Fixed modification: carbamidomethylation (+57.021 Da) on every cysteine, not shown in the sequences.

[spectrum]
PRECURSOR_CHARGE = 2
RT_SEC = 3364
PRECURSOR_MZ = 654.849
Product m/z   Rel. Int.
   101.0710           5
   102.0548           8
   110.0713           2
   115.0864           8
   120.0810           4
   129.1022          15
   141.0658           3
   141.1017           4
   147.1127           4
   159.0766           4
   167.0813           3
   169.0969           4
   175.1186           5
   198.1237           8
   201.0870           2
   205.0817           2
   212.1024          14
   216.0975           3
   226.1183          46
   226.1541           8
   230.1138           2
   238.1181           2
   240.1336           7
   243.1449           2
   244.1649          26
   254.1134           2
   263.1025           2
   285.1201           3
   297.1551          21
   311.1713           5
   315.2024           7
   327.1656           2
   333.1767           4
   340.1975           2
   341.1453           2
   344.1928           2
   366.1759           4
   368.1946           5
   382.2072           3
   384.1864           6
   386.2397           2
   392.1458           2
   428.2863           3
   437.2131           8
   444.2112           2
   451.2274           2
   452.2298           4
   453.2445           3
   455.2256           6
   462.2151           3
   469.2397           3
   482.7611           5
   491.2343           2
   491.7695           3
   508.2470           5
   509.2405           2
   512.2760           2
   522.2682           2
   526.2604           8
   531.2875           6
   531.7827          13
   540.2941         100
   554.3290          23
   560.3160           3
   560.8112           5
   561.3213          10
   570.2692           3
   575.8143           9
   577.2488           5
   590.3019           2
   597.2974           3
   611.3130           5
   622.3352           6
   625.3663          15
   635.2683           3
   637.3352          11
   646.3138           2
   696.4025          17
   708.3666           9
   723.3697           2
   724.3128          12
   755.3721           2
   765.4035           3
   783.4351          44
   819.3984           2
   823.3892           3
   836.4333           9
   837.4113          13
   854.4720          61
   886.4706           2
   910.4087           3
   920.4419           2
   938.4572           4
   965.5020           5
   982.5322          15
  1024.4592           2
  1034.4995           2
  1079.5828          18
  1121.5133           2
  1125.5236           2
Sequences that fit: {"ASAPQASAAPAAAPK": "99%"}
Modified residues: none | Elemental formula: C56H93N17O19 | Intensity explained: 72% | Bonds covered: 12 of 14 | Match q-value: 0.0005 | Specificity: one end was not made by the enzyme
Matched peaks:
ion	m/z
immonium Q	101.0710
y1-H2O	129.1022
b2-H2O	141.0658
int AP-CO	141.1017
y1	147.1127
b2	159.0766
int AP	169.0969
int PQ-CO	198.1237
b3-H2O	212.1024
int PQ	226.1183
y2-H2O	226.1541
b3	230.1138
int AAP	240.1336
y2	244.1649
int APQ	297.1551
int AAPA	311.1713
y3	315.2024
b4	327.1656
int APQA	368.1946
int SAPQ	384.1864
y4	386.2397
b5-H2O	437.2131
b5	455.2256
y11-H2O(2+)	482.7611
y11(2+)	491.7695
b6-H2O	508.2470
b6-NH3	509.2405
b6	526.2604
y12-H2O(2+)	531.2875
y12-NH3(2+)	531.7827
y12(2+)	540.2941
y6	554.3290
y13(2+)	575.8143
y7	625.3663
y8	696.4025
b9	755.3721
y9	783.4351
y10	854.4720
y11-NH3	965.5020
y11	982.5322
y12	1079.5828

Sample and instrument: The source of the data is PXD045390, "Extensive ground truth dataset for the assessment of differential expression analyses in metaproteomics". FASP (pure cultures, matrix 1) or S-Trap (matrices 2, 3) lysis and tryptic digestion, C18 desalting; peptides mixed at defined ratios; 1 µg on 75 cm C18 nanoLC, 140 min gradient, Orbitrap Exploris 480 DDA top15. Digestion protease: trypsin. Spectra were acquired by HCD fragmentation; the instrument was Orbitrap Exploris 480.